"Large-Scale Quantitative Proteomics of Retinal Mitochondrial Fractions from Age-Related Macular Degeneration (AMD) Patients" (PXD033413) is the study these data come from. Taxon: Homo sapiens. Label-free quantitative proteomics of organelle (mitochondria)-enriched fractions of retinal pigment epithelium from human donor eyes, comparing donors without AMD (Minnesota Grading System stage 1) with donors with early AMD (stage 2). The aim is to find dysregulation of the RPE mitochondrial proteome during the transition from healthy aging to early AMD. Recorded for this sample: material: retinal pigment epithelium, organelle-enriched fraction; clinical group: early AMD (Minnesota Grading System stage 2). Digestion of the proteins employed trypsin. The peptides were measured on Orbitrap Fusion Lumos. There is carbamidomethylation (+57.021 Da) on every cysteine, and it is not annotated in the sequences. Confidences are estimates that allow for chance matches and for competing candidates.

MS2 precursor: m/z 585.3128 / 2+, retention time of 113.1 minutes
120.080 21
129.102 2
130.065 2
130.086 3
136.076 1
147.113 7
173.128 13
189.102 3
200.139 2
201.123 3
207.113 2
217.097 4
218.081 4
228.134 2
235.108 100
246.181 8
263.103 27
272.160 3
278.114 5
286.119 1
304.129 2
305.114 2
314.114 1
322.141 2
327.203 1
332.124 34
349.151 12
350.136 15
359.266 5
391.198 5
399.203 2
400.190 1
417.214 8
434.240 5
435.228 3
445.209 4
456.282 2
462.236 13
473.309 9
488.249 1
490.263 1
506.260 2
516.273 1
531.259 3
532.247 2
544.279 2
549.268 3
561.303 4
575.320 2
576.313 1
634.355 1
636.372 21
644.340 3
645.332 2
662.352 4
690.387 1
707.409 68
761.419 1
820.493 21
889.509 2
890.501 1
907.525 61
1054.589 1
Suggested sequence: N[+0.9840]FSIAYNIVK
Certainty: 0.99
PTMs: deamidation on N1
Molecular formula: C55H84N12O16
Calculated mass: 1168.6128 Da
Explained intensity: 87%
Backbone bonds with an ion: 9 of 9
Taxon: Homo sapiens
Fragment assignments:
120.08  immonium F
129.10  y1-H2O
130.09  y1-NH3
136.08  immonium Y
147.11  y1
173.13  int SI-CO
200.14  int NI-CO
201.12  int SI
228.13  int NI
235.11  a2
246.18  y2
263.10  b2
272.16  int SIA
278.11  int YN
322.14  a3
327.20  int NIV
332.12  b3-H2O
349.15  int AYN
350.14  b3
359.27  y3
391.20  int YNI
445.21  b4-H2O
456.28  y4-NH3
462.24  int IAYN
473.31  y4
490.26  int YNIV
576.31  p-H2O^2
636.37  y5
690.39  y6-NH3
707.41  y6
820.49  y7
889.51  y8-H2O
890.50  y8-NH3
907.53  y8
1054.59  y9